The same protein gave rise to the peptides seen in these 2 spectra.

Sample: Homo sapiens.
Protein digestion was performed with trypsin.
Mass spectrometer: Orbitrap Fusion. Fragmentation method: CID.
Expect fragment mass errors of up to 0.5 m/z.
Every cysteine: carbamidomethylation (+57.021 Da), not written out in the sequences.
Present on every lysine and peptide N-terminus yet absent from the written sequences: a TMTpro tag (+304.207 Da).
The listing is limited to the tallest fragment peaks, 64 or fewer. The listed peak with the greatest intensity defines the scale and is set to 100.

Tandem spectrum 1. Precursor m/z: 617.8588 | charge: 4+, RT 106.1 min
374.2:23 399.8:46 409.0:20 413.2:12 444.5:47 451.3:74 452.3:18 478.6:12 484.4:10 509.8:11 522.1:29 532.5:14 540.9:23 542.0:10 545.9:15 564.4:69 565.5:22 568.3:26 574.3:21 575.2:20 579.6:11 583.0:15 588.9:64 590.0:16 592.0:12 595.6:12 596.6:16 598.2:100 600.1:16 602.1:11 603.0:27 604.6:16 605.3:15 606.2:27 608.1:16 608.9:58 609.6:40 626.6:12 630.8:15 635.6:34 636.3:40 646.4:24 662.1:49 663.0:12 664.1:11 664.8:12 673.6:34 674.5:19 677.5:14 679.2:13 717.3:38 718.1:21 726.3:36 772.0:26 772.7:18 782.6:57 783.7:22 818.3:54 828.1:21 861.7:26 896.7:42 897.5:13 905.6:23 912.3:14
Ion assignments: 598.2 [b13+++]; 451.3 [y1+]; 564.4 [y2+]; 782.6 [y10++]; 818.3 [y11++]; 662.1 [y8++]; 896.7 [b13++]; 726.3 [y9++]; 673.6 [b15+++]; 861.7 [y12++]; 646.4 [b3+]; 905.6 [b6+]; 565.5 [y2+ iso1]; 828.1 [b12++]; 452.3 [y1+ iso1]; 677.5 [y3+]; 912.3 [y13++]; 532.5 [b2+]
Likeliest peptide: NLNTSALQLEHEHLIK
Certainty: 0.99

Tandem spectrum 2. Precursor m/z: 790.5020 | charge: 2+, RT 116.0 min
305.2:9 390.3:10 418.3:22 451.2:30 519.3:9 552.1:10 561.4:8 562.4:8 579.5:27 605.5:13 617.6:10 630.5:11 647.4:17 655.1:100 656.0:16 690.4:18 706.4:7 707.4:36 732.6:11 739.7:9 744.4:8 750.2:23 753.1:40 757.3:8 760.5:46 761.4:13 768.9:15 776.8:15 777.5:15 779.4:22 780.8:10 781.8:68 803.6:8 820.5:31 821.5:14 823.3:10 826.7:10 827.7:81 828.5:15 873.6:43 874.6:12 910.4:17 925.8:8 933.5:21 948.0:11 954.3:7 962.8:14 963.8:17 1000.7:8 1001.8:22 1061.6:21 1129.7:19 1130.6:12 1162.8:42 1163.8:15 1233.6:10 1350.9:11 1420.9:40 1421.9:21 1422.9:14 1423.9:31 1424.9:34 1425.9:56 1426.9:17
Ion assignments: 781.8 [parent-H2O++]; 760.5 [b4+]; 873.6 [b5+]; 1162.8 [y7+]; 707.4 [y3+]; 820.5 [y4+]; 451.2 [y1+]; 579.5 [y2+]; 418.3 [b1+]; 1001.8 [b6+]; 933.5 [y5+]; 1061.6 [y6+]; 1129.7 [b7+]; 690.4 [y3-NH3+]; 647.4 [b3+]; 1163.8 [y7+ iso1]; 821.5 [y4+ iso1]; 761.4 [b4+ iso1]; 874.6 [b5+ iso1]; 1130.6 [b7+ iso1]; 630.5 [b3-NH3+]; 390.3 [a1+]; 519.3 [b2+]; 561.4 [y2-H2O+]
Likeliest peptide: LTQIIQQK
Certainty: 0.99

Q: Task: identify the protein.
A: Thyroid receptor-interacting protein 11 (TRIP11, Q15643).